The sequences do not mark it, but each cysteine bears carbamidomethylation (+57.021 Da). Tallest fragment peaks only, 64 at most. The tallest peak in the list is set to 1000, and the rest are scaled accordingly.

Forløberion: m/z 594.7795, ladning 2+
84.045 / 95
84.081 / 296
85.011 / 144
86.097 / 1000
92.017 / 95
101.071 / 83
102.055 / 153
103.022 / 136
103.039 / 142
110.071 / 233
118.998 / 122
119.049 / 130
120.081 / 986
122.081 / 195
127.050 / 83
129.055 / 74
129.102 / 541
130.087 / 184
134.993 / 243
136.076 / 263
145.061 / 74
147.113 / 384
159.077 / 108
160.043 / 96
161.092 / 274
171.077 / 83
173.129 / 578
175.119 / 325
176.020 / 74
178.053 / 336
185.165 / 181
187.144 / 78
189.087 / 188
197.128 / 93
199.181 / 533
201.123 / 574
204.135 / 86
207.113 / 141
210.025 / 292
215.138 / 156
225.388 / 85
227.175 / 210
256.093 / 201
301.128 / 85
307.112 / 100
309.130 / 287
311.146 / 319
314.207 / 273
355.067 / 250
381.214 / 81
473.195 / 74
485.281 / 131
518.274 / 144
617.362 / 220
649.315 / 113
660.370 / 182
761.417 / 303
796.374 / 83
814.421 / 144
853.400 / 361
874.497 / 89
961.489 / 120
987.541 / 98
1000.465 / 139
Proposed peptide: TSFGFMHYAK [99%]
Mods: none
Theoretical neutral mass: 1187.5434 Da
Matched intensity: 36%
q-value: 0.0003
Source protein: Sphingolipid C4-hydroxylase SUR2 (SUR2, P38992)
Neutral mass: 1187.544 Da
Peaks accounted for: 147.113 -> y(1); 381.214 -> y(3); 518.274 -> y(4); 649.315 -> y(5); 796.374 -> y(6); 853.400 -> y(7); 1000.465 -> y(8); 189.087 -> b(2); 129.102 -> y(1)-18; 130.087 -> y(1)-17; 201.123 -> y(2)-17; 171.077 -> b(2)-18; 161.092 -> a(2); 473.195 -> internal GFMH; 84.081 -> imm K-17; 110.071 -> imm H; 120.081 -> imm F; 136.076 -> imm Y

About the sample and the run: Species in the dataset: Chlamydomonas reinhardtii and Saccharomyces cerevisiae. Sample details: material: cell lysate; medium: full medium with 2% glucose; extract: GFP-Trap co-immunoprecipitation, on-bead tryptic digest. The proteins underwent trypsin digestion. Instrument | Q Exactive HF. Charge deconvolution was applied to those fragments whose charge was readable.